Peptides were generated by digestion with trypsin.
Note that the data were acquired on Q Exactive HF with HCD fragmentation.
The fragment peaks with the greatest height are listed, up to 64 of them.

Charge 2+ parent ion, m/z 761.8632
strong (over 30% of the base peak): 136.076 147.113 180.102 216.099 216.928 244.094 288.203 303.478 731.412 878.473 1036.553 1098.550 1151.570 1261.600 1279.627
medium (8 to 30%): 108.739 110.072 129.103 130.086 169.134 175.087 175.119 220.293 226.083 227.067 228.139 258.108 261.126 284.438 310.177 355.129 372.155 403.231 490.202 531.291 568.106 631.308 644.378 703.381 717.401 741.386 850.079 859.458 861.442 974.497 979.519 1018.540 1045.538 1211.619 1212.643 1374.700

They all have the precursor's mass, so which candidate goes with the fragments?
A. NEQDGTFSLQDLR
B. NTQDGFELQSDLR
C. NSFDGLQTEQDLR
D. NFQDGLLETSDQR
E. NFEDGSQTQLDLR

(A)

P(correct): 0.99
Peaks accounted for: 175.12 = y1; 216.10 = a2; 226.08 = b2-H2O; 227.07 = b2-NH3; 244.09 = b2; 258.11 = internal EQ; 288.20 = y2; 355.13 = b3-NH3; 372.16 = b3; 403.23 = y3; 531.29 = y4; 631.31 = y11-H2O²⁺; 644.38 = y5; 731.41 = y6; 861.44 = y7-NH3; 878.47 = y7; 979.52 = y8; 1018.54 = y9-H2O; 1036.55 = y9; 1151.57 = y10; 1279.63 = y11